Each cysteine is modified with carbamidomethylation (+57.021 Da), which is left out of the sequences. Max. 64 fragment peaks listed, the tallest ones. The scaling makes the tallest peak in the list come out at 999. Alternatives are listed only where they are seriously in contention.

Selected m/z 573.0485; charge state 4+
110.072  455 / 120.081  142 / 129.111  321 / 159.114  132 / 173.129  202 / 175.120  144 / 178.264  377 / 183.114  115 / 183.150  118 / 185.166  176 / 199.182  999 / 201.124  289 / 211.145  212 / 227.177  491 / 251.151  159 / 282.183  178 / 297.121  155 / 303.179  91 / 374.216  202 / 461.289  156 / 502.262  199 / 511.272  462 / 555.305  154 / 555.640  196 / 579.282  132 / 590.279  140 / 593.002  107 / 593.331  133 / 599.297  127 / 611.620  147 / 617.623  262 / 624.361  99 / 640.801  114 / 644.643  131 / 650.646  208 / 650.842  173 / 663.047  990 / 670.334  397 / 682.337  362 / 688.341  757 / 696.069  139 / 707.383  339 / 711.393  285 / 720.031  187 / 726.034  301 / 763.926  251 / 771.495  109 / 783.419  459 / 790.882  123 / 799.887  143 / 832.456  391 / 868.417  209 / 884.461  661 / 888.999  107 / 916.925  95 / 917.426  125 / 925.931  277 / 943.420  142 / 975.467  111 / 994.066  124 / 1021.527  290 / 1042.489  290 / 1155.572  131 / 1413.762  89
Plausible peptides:
- ILLVDHEDSFVHTLANYFR, probability 0.99
Formula: C106H157N27O30
Intensity explained: 48%
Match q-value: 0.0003
Stretches of unproven order: E7-V11, N16-F18
Peaks accounted for: 110.072 = immonium H, 120.081 = immonium F, 175.120 = y1, 199.182 = a2, 227.177 = b2, 502.262 = y8-H2O++, 511.272 = y8++, 579.282 = y14+++, 599.297 = y4, 617.623 = y15+++, 650.646 = y16+++, 670.334 = y5, 688.341 = y17+++, 726.034 = y18+++, 783.419 = y6, 790.882 = y13-H2O++, 799.887 = y13++, 868.417 = y14++, 884.461 = y7, 916.925 = y15-H2O++, 917.426 = y15-NH3++, 925.931 = y15++, 975.467 = y16++, 1021.527 = y8

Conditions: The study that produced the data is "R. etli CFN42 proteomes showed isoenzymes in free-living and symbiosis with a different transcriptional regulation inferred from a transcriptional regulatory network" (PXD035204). Organism of origin: Rhizobium etli CFN 42. Sample details: strain: CFN42; material: bacteroids from root nodules; setting: symbiosis with Phaseolus vulgaris; time: 18 days post-inoculation. The protease here was trypsin. Acquisition details: instrument LTQ, fragmentation HCD.